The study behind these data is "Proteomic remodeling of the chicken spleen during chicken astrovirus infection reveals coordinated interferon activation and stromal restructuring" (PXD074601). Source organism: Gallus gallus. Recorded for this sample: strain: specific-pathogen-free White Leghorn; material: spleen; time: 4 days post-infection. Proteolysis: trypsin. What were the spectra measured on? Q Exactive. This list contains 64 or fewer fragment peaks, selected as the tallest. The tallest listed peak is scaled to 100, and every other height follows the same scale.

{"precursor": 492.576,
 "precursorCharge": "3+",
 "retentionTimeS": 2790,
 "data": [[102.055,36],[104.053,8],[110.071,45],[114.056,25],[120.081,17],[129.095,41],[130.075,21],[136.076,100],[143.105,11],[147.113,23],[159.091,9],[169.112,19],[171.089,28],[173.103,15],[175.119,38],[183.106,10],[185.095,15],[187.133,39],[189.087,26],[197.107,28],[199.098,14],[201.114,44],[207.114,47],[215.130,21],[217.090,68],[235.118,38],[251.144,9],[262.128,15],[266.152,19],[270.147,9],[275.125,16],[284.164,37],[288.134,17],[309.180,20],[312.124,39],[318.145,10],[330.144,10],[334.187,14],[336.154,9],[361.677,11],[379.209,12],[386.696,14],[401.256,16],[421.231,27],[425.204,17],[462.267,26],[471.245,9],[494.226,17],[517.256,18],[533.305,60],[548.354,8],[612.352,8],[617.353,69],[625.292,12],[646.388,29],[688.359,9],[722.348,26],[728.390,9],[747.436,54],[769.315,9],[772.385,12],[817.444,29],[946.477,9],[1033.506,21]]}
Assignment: (+42.01)-ATDLSEAEPVHHK
P(correct): 99%
PTMs: acetylation on the N-terminus
Monoisotopic mass: 1474.7052 Da
Intensity explained: 22%
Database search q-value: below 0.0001
Taxon: Gallus gallus
Order not fixed by the main ion series: T2-L4, E6-E8, P9-V10
What each peak is: 102.055 is imm E, 110.071 is imm H, 114.056 is b1, 147.113 is y1, 309.180 is y5++, 334.187 is internal PVH, 421.231 is y3, 425.204 is b4-H2O, 471.245 is internal PVHH, 517.256 is y9++, 617.353 is y5, 728.390 is y6-H2O, 946.477 is y8, 1033.506 is y9